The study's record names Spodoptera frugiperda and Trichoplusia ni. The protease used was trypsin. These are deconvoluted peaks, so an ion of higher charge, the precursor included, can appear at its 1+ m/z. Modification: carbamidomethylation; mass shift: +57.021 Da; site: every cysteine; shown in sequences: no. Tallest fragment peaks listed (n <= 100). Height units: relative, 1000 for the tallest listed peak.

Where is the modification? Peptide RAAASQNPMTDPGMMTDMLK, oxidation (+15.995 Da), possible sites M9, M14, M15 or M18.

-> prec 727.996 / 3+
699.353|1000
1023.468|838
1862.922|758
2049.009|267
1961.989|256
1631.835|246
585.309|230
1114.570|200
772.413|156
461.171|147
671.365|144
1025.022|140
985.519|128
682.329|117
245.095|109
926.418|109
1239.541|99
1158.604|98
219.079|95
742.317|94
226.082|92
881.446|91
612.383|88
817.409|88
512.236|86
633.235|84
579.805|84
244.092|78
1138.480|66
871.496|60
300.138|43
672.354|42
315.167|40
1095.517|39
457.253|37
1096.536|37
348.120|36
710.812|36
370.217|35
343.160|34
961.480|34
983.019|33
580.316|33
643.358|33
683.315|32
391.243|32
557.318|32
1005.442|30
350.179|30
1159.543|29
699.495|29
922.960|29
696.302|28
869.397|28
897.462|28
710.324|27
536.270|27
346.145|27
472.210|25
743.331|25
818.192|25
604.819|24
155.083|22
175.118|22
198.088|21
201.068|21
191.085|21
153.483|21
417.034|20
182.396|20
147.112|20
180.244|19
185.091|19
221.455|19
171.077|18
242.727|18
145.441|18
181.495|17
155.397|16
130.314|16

The site turns out to be M9: RAAASQNPM(ox)TDPGMMTDMLK. Fits M9, not M14: y8 at 926.418, y9 at 1023.468 and y11 at 1239.541. When tested against y8 at 926.418, y9 at 1023.468 and y11 at 1239.541, the placement at M9 holds and the placement at M15 does not. y8 at 926.418, y9 at 1023.468 and y11 at 1239.541 can be matched with the modification on M9, but not with it on M18.

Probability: 99%
Marked peaks: y1 = 147.112, internal PM(ox)T = 346.145, internal MTD = 348.120, b7 2+ = 350.179, b4 = 370.217, y3 = 391.243, b5 = 457.253, internal PM(ox)TD = 461.171, y9 2+ = 512.236, a6 = 557.318, b6 = 585.309, internal PGMMTD = 633.235, b7-NH3 = 682.329, b7 = 699.353, y13 2+ = 742.317, y7 = 869.397, y8 = 926.418, y9-H2O = 1005.442, y9 = 1023.468, b11-CH4SO = 1095.517, y10 = 1138.480, y11 = 1239.541